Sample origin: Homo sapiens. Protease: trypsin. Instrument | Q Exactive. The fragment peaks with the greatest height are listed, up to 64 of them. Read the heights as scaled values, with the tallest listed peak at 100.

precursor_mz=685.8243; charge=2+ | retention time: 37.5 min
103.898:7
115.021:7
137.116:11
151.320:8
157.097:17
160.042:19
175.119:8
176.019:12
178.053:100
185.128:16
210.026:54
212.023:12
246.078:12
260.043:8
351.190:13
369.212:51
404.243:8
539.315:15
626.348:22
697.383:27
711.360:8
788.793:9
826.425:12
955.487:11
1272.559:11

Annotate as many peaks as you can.
157.097	b2+
185.128	y1+
369.212	y3+
539.315	y5+
626.348	y6+
697.383	y7+
826.425	y8+
955.487	y9+

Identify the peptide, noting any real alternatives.
VGGSDEEASGIPSR(+10.01)
Assignment confidence: 0.99
Other contenders: none close

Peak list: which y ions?
y1, y3, y5, y6, y7, y8 and y9.